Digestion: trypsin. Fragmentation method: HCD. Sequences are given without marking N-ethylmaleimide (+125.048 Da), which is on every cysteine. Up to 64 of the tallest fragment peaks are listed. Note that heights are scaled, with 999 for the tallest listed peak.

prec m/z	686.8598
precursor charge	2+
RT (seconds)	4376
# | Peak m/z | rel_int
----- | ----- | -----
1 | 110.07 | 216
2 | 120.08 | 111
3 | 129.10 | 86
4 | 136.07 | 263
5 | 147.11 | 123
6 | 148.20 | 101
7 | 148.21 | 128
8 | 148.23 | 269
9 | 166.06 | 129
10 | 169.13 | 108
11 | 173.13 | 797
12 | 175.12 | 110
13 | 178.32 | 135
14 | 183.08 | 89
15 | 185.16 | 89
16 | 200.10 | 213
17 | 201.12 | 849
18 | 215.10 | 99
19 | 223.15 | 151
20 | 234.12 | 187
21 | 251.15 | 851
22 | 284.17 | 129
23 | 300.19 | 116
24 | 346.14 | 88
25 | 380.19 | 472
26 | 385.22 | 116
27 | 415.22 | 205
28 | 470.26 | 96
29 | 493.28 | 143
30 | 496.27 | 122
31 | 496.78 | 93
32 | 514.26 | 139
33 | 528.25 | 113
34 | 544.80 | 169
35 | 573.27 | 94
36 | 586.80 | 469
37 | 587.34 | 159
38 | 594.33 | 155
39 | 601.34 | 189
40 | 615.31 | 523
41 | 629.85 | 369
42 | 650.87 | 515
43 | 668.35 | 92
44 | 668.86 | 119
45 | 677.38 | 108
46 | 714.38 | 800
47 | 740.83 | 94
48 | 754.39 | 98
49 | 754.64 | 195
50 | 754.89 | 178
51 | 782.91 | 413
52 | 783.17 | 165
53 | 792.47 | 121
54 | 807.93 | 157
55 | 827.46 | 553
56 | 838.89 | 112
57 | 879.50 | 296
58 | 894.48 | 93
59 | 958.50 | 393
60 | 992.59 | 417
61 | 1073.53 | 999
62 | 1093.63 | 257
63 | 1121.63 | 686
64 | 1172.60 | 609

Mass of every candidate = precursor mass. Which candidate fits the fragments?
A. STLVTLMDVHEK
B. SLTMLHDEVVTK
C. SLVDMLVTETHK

Answer: C

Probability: 99%
Assignments:
- immonium H, 110.07
- y1-H2O, 129.10
- y1, 147.11
- a2, 173.13
- b2, 201.12
- internal VD, 215.10
- y2, 284.17
- b3, 300.19
- internal VDM, 346.14
- y3, 385.22
- b4, 415.22
- y4, 514.26
- b5-H2O, 528.25
- y10++, 586.80
- y5, 615.31
- y6, 714.38
- y7, 827.46
- y8, 958.50
- y9, 1073.53
- y10, 1172.60